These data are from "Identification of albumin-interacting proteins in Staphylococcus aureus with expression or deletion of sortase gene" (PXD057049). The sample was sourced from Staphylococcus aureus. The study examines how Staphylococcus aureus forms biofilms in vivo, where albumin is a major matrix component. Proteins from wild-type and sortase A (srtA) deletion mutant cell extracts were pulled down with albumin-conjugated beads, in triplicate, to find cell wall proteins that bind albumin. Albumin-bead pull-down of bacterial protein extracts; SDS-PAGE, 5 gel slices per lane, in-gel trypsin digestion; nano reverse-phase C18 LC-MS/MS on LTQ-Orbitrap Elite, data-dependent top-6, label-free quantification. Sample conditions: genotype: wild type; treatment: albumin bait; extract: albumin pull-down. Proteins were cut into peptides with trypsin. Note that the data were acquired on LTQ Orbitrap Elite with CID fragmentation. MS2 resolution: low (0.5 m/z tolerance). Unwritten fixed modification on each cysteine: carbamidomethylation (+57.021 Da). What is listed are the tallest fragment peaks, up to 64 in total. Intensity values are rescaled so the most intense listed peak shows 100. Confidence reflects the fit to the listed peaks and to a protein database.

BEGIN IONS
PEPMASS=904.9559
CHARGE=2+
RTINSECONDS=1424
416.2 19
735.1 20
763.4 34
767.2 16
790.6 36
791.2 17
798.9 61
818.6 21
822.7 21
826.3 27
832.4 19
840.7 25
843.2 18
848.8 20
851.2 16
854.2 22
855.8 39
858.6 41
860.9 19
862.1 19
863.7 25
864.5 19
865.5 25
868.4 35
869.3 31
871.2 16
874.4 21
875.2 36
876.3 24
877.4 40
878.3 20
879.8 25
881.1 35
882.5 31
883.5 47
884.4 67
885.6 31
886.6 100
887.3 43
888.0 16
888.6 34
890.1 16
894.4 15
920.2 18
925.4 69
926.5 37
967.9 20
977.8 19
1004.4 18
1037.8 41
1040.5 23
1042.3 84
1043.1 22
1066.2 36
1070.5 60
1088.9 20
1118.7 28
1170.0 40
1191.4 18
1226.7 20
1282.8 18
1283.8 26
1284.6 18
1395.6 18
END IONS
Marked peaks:
m/z 416.2: y3 +RIK
m/z 868.4: y7
m/z 925.4: y8 +G
m/z 1040.5: y9 +D
m/z 763.4: y13^2
m/z 798.9: y14^2 +A
m/z 884.4: b8
m/z 1191.4: b11 +GSY
m/z 1395.6: y12-17
m/z 926.5: y8 iso1
Best hit: LVAIENEDGSYSDRIK
Est. probability: 99%
Modified residues: none
Molecular formula: C77H125N21O29
Calculated monoisotopic mass: 1807.8952 Da
Mass error: +1.1 ppm
Order not fixed by the main ion series: L1-V2, I4-E7, S10-Y11, S12-D13, R14-K16